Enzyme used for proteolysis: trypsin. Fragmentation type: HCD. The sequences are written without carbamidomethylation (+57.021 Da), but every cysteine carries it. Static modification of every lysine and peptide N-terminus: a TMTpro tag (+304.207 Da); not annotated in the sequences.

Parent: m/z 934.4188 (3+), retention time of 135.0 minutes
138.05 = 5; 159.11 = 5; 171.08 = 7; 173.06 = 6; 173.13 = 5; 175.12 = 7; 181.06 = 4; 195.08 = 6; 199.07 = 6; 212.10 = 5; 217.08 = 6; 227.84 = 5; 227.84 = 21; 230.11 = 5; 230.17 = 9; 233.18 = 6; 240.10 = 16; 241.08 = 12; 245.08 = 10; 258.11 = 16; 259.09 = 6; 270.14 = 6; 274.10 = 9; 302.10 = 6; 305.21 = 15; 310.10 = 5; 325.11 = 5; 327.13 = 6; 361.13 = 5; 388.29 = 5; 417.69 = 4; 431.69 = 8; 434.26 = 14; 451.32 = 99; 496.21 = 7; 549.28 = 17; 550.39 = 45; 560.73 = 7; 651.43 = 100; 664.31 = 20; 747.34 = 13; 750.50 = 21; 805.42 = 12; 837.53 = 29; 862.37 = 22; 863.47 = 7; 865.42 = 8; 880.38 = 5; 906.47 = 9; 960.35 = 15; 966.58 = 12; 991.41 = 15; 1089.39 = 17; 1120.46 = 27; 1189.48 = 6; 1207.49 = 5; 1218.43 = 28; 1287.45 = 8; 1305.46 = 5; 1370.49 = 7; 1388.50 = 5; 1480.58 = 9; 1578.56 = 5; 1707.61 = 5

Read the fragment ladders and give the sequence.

Taking the precursor at m/z 934.4188 with its charge of 3+, we get a neutral mass of 2800.235 Da.

y ladder (C-terminus first), start = water + proton (19.018):
y1 451.32: +432.30 = K(+304.21)
y2 550.39: +99.07 = V
y3 651.43: +101.04 = T
y4 750.50: +99.07 = V
y5 837.53: +87.03 = S
y6 966.58: +129.05 = E
The gap from the last y ion to the whole peptide (MH+) is 1834.66, which corresponds to a gap (residues unknown)

With a proton (1.007) as the starting point, the b ladder from the N-terminus reads:
b1 434.26: +433.25 = E with the terminal +304.21
b2 549.28: +115.02 = D
b3 664.31: +115.03 = D
b? 960.35: +296.04 = a gap (residues unknown)
b? 1089.39: +129.04 = E
b? 1218.43: +129.04 = E
b? 1305.46: +87.03 = S
b? 1578.56: +273.10 = a gap consistent with C(+57.02) + L/I, or S + W
b? 1707.61: +129.05 = E

Across the two ladders, b 1707.61 to the complement of y 966.58: 128.06 = Q

That gives EDD{296.04}EES{273.10}EQESVTVK; these steps do not settle the rest.

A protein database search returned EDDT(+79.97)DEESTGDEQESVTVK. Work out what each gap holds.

296.04 = T(+79.97)D (calculated 296.041)
273.10 = TGD (calculated 273.096)
Whole peptide: calculated 2800.231 Da, measured 2800.235.

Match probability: 99%
Fragment assignments: int GD (173.06); int ES-H2O (199.07); int ES (217.08); int EQ-CO (230.11); int EQ-H2O (240.10); int EE-H2O (241.08); int DE (245.08); int EQ (258.11); int EE (259.09); int TGD (274.10); int GDE (302.10); tag ion (305.21); int STGD (361.13); b1 (434.26); y1 (451.32); b2 (549.28); y2 (550.39); y3 (651.43); b3 (664.31); b4-H3PO4 (747.34); y4 (750.50); y5 (837.53); b5-H3PO4 (862.37); b5 (960.35); y6 (966.58); b6-H3PO4 (991.41); b6 (1089.39); b7-H3PO4 (1120.46); b8-H3PO4 (1207.49); b7 (1218.43); b8-H2O (1287.45); b8 (1305.46); b9-H2O (1388.50); b11-H3PO4 (1480.58); b11 (1578.56); b12 (1707.61)